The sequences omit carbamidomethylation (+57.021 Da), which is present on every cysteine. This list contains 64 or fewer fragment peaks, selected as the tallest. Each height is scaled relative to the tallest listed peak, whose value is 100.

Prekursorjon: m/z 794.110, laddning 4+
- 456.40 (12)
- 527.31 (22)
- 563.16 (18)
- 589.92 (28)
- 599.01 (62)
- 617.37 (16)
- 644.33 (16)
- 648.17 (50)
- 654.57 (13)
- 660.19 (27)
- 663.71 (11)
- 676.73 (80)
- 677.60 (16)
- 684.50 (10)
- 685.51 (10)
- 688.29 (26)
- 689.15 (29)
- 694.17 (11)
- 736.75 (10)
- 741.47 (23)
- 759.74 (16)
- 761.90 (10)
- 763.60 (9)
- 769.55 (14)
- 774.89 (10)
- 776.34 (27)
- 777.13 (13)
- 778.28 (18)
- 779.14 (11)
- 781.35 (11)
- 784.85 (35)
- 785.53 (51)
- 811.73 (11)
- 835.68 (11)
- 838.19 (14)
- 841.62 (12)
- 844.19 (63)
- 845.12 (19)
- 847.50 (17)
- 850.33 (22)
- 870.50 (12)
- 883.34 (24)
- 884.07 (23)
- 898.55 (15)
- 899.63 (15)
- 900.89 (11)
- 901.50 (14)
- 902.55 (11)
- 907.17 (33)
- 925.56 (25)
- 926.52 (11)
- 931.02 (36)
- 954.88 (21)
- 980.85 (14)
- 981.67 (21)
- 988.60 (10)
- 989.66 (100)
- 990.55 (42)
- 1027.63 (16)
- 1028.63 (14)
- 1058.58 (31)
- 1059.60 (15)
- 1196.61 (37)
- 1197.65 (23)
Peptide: QRDEDPQKQTGGSQMYQPTQEDVAAATGH (prob. 0.90)
Elemental formula: C129H201N41O51S; Matched intensity: 29%; Cleavages seen: 6 of 28; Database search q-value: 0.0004
Fragment ions: 456.40 is y5; 527.31 is y6; 599.01 is y12^2+; 644.33 is b5; 741.47 is y8 or b6; 844.19 is b15^2+; 870.50 is y9; 907.17 is b24^3+; 925.56 is b16^2+ or y26^3+; 989.66 is b17^2+; 1196.61 is y12; 1197.65 is y12 iso1

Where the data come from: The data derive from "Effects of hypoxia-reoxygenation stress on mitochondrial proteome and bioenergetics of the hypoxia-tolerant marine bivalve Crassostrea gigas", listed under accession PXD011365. Sample origin: Magallana gigas. Sample details: material: gill mitochondria; extract: phosphoprotein-enriched mitochondrial proteins. The protease here was trypsin. Low-resolution MS/MS; allow 0.5 m/z on fragment masses.